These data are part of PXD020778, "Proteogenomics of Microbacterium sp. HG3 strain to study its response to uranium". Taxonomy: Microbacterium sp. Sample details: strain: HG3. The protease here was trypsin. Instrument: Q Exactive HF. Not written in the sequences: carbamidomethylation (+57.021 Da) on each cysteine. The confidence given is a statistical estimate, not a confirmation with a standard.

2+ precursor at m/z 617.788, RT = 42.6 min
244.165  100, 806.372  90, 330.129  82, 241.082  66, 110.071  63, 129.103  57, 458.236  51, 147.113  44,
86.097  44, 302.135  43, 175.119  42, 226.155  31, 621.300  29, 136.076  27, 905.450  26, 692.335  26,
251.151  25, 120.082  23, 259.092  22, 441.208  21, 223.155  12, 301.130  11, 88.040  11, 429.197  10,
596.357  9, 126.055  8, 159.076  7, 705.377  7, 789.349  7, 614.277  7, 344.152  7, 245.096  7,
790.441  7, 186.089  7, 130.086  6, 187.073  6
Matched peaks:
* 175.12 = y1 +R
* 458.24 = y4 +PGE
* 621.30 = y5 +Y
* 692.34 = y6 +A
* 806.37 = y7 +N
* 905.45 = y8 +V
* 259.09 = b2 +(+42.01)-TD
* 330.13 = b3 +A
* 429.20 = b4 +V
* 614.28 = b6 +NA
* 344.15 = y3-NH3
* 441.21 = y4-NH3
* 789.35 = y7-NH3
* 241.08 = b2-H2O
* 302.14 = a3
* 159.08 = internal-DA-CO
* 186.09 = internal-NA
* 187.07 = internal-DA
* 88.04 = immonium D
* 136.08 = immonium Y
Suggested sequence: (+42.01)-TDAVNAYPGER (0.99)
Modified residues: acetylation on the N-terminus; Molecular formula: C52H79N15O20; Theoretical neutral mass: 1233.5626 Da; Intensity explained: 56%; Measured neutral mass: 1233.561 Da; Order taken from the database: T1-D2, P8-E10